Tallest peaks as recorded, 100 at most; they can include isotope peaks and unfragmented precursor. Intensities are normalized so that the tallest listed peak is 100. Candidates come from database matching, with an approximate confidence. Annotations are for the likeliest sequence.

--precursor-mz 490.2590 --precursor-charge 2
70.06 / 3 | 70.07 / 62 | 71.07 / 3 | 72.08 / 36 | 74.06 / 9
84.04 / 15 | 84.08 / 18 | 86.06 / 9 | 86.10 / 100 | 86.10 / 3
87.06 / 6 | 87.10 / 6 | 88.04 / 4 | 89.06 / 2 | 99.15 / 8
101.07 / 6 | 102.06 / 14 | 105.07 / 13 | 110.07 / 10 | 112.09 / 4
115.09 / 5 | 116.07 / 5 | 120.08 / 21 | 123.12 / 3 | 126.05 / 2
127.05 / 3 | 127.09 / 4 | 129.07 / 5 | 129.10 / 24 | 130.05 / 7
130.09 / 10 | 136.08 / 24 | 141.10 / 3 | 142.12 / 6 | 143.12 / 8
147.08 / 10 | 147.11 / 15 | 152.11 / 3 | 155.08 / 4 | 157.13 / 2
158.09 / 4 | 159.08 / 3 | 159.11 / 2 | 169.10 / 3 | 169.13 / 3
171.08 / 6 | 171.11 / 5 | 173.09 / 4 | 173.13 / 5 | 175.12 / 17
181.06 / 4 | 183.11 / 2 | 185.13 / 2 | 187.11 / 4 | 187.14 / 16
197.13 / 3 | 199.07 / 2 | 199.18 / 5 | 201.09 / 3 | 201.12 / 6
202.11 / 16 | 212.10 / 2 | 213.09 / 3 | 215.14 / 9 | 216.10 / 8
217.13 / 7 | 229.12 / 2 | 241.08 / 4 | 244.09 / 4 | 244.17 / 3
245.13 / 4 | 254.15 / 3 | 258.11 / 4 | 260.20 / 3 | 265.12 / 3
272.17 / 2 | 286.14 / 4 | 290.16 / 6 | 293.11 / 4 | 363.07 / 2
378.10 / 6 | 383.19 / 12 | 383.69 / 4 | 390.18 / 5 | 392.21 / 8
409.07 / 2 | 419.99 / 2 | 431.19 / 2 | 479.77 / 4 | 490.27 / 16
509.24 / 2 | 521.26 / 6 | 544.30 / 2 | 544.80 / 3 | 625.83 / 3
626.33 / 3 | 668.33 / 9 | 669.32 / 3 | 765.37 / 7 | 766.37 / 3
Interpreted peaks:
y1 147.11
y4 392.21
y5 521.26
y6 668.33
y7 765.37
y7++ 383.19
b2 215.14
y1-H2O 129.10
y1-NH3 130.09
b2-H2O 197.13
a2 187.14
imm P 70.07
imm T 74.06
imm E-H2O 84.04
imm K-NH3 84.08
imm L/I 86.10
imm E 102.06
imm F 120.08
imm P iso1 71.07
imm L/I iso1 87.10
y7++ iso1 383.69
y6 iso1 669.32
y7 iso1 766.37
Proposed peptide: LTPFETGSK
ID confidence: very likely
Other possibilities: none in contention
Modified residues: none
Formula: C44H70N10O15
Matched intensity: 48%
Backbone bonds with an ion: 5 of 8
Measured neutral mass: 978.503 Da
Stretches of unproven order: L1-T2, T6-S8

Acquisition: The sample was digested using trypsin. The experiment used HCD for fragmentation.